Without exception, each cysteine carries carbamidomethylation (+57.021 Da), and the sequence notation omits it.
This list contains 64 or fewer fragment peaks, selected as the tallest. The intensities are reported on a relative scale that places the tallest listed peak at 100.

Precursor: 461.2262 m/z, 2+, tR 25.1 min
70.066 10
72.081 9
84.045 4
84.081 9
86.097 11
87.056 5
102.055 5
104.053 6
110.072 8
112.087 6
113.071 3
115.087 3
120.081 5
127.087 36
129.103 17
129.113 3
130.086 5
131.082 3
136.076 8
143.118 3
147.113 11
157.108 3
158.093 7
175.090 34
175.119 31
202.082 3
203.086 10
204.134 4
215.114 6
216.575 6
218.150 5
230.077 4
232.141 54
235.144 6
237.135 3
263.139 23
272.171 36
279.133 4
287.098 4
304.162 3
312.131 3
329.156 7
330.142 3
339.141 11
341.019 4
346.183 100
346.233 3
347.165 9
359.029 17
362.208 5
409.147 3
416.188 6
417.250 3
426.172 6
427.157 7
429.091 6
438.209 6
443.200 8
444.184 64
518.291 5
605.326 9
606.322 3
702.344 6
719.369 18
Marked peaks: 175.119 [y1]; 304.162 [y2]; 417.250 [y3]; 518.291 [y4]; 605.326 [y5]; 719.369 [y6]; 203.086 [b2]; 157.108 [y1-18]; 158.093 [y1-17]; 702.344 [y6-17]; 175.090 [a2]; 84.045 [immonium E-18]; 86.097 [immonium L/I]; 87.056 [immonium N]; 102.055 [immonium E]; 104.053 [immonium M]; 112.087 [immonium R-17]; 129.113 [immonium R]
Peptide matches:
#1 AMNSTLER - almost certain
Mods: none
Formula: C36H64N12O14S
Calculated mass: 920.4386 Da
Share of listed intensity explained: 23%
Bond coverage: 6 of 7
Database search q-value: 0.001
Protein's organism: Ectocarpus siliculosus
Order not shown by the fragments: A1-M2

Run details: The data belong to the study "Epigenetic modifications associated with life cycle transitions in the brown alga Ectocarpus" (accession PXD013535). The origin of the sample is Ectocarpus siliculosus. Digest: trypsin. Spectra were recorded on Q Exactive HF-X using HCD fragmentation.